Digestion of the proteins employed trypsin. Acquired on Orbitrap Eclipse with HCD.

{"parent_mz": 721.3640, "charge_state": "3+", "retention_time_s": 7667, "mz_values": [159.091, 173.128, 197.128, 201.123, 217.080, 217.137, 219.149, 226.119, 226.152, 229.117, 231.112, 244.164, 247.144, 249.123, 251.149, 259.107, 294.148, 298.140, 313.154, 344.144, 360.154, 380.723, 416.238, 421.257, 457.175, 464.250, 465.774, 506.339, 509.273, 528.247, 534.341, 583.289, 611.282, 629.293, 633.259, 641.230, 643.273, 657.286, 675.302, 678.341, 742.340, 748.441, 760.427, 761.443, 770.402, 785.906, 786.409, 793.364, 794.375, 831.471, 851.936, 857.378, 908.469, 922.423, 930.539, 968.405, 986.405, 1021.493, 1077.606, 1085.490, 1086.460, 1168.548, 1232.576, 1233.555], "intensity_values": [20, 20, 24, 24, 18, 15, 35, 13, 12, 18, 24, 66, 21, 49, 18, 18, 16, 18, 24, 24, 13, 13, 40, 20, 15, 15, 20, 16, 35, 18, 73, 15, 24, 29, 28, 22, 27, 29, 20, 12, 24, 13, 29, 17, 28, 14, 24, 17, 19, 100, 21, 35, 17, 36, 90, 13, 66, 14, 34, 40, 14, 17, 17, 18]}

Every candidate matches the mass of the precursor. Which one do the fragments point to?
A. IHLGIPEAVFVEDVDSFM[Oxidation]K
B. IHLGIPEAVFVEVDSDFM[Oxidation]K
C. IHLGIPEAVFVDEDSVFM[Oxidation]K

Answer: A (IHLGIPEAVFVEDVDSFM[Oxidation]K).

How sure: 99%
Fragment matches: internal VE-CO at 201.123 | internal VF-CO at 219.149 | internal VE at 229.117 | internal VF at 247.144 | b2 at 251.149 | y2 at 294.148 | internal PEA at 298.140 | internal VED at 344.144 | b7++ at 380.723 | b8++ at 416.238 | b4 at 421.257 | y4-CH4SO at 464.250 | b9++ at 465.774 | y4 at 528.247 | b5 at 534.341 | y5 at 643.273 | y6-CH4SO at 678.341 | y6 at 742.340 | b7 at 760.427 | b8 at 831.471 | y7 at 857.378 | b9 at 930.539 | y8-H2O at 968.405 | y8 at 986.405 | b10 at 1077.606 | y9 at 1085.490 | y10-CH4SO at 1168.548